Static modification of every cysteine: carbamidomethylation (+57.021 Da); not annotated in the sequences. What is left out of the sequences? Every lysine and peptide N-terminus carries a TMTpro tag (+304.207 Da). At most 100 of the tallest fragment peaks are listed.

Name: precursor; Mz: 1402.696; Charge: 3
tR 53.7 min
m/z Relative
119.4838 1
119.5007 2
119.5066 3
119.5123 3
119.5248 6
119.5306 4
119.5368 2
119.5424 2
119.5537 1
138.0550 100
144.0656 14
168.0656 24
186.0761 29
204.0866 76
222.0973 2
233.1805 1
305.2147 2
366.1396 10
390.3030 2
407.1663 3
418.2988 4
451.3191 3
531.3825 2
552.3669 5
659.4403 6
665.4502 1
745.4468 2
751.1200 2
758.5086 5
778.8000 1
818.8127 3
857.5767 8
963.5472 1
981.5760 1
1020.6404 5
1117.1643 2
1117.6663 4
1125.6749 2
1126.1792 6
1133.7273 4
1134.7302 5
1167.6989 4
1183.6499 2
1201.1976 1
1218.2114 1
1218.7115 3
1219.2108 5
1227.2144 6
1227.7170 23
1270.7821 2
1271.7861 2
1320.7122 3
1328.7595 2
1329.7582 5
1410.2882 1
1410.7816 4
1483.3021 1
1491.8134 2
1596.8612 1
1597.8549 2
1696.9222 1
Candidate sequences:
* LLQVVYLHSNNITK plus an N-glycan near 1956 Da; its composition is open (90%)
Precursor neutral mass: 4205.066 Da
Peak annotations:
* 451.3191 = y1 +K
* 552.3669 = y2 +T
* 665.4502 = y3 +I
* 418.2988 = b1 +L
* 531.3825 = b2 +L
* 659.4403 = b3 +Q
* 758.5086 = b4 +V
* 857.5767 = b5 +V
* 1020.6404 = b6 +Y
* 1133.7273 = b7 +L
* 1270.7821 = b8 +H
* 963.5472 = y6-NH3
* 390.3030 = a1
* 138.0550 = HexNAc fragment
* 144.0656 = HexNAc fragment
* 168.0656 = HexNAc-2H2O
* 186.0761 = HexNAc-H2O
* 204.0866 = HexNAc
* 366.1396 = HexHexNAc
* 1125.6749 = Y0^2+
* 1227.2144 = Y1^2+
* 1328.7595 = Y2^2+
* 305.2147 = whole tag
* 1126.1792 = Y0^2+ M+1
* 1134.7302 = b7 M+1
* 1271.7861 = b8 M+1

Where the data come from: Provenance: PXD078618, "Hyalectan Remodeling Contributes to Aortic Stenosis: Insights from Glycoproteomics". Organism(s): Homo sapiens. Sample details: material: aortic valve leaflet; extract: guanidine HCl extract, glycopeptide enriched (HILIC-Z); multiplexed groups: control valve, noncalcified and calcified regions of diseased valve, pooled reference. Proteolytic enzyme: trypsin. Instrument used: Orbitrap Ascend. Fragmentation used: HCD.